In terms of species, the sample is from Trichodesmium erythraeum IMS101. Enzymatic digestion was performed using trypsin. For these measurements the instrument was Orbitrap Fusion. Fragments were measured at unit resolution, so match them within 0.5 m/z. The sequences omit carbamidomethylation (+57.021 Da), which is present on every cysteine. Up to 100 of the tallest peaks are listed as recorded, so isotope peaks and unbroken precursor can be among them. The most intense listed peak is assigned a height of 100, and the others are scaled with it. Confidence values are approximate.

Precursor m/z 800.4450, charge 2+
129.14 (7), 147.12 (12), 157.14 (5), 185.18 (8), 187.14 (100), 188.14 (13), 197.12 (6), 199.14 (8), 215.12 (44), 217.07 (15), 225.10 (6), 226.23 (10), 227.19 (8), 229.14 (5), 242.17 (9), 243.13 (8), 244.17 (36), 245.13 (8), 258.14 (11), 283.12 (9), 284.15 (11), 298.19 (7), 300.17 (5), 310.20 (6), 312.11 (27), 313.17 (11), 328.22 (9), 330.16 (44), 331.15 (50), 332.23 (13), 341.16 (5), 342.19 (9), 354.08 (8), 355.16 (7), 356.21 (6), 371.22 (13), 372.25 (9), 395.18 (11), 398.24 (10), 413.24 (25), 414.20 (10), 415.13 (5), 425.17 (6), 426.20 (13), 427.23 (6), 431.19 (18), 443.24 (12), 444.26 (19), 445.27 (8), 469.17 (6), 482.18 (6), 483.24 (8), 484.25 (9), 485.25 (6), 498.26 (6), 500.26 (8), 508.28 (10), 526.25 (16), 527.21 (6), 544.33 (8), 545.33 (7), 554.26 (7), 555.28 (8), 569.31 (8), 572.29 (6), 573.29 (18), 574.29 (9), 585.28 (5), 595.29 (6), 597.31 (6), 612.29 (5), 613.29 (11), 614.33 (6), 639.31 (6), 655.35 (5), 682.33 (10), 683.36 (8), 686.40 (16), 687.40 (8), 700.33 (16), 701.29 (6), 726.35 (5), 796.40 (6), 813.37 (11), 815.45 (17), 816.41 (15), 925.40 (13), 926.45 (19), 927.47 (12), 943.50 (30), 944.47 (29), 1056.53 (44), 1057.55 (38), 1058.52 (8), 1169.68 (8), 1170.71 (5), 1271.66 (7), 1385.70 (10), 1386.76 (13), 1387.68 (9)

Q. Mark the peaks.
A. 129.14 is y1-H2O | 147.12 is y1 | 187.14 is a2 | 197.12 is b2-H2O | 215.12 is b2 | 226.23 is y2-H2O | 244.17 is y2 | 312.11 is b3-H2O | 330.16 is b3 | 331.15 is y3 | 413.24 is b4-H2O | 431.19 is b4 | 444.26 is y4 | 526.25 is b5-H2O | 544.33 is b5 | 555.28 is y5-H2O | 573.29 is y5 | 574.29 is y5 13C | 585.28 is y10++ | 639.31 is b6-H2O | 686.40 is y6 | 687.40 is y6 13C | 815.45 is y7 | 926.45 is y8-NH3 | 927.47 is y8-NH3 13C | 943.50 is y8 | 1056.53 is y9 | 1057.55 is y9 13C | 1169.68 is y10 | 1170.71 is y10 13C | 1385.70 is y12

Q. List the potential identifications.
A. TLDTLLQELELSPK, confident

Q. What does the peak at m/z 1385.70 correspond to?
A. At m/z 1385.70 the ion is y12, which denotes the last 12 residues (DTLLQELELSPK), charge 1+.